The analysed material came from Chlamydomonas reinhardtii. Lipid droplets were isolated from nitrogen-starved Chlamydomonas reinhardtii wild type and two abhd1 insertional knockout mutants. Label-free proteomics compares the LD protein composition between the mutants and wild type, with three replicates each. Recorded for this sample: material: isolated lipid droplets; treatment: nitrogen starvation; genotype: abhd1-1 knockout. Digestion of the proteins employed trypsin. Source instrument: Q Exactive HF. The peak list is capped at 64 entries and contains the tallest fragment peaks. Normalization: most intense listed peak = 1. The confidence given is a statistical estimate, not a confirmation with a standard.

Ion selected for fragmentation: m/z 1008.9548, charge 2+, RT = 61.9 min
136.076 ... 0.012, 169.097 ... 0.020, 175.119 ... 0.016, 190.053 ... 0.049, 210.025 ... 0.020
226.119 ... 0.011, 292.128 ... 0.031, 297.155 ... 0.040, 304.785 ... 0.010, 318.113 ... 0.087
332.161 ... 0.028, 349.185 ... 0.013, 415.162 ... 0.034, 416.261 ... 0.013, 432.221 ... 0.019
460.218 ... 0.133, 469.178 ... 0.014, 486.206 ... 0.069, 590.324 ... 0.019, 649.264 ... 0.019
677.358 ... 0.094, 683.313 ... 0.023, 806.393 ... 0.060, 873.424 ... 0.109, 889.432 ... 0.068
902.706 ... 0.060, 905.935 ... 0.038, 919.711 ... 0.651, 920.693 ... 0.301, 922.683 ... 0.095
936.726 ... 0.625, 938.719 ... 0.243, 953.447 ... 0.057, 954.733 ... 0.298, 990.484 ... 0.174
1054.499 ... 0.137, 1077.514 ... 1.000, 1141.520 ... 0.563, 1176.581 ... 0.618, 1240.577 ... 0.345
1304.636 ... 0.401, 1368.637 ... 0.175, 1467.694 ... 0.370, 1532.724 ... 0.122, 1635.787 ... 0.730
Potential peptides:
1. [Acetyl]-M[Oxidation]QPAYQVSTM[Oxidation]ESSSGLAR | 99%
Modifications: acetylation on the N-terminus, oxidation on M1 and oxidation on M10
Calculated monoisotopic mass: 2015.8928 Da
Precursor error: +1.1 ppm
Matched intensity: 62%
Backbone bonds with an ion: 14 of 17
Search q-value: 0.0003
Labelled peaks:
| m/z | ion |
|---|---|
| 136.076 | imm Y |
| 175.119 | y1 |
| 190.053 | b1 |
| 297.155 | internal-QPA |
| 318.113 | b2 |
| 332.161 | internal-PAY |
| 415.162 | b3 |
| 416.261 | y4 |
| 460.218 | internal-QPAY |
| 469.178 | b4-NH3 |
| 486.206 | b4 |
| 590.324 | y6 |
| 649.264 | b5 |
| 677.358 | y7 |
| 806.393 | y8 |
| 889.432 | y9-CH4SO |
| 905.935 | y17-NH3^2 |
| 953.447 | y9 |
| 990.484 | y10-CH4SO |
| 1054.499 | y10 |
| 1077.514 | y11-CH4SO |
| 1141.520 | y11 |
| 1176.581 | y12-CH4SO |
| 1240.577 | y12 |
| 1304.636 | y13-CH4SO |
| 1368.637 | y13 |
| 1635.787 | y16-CH4SO |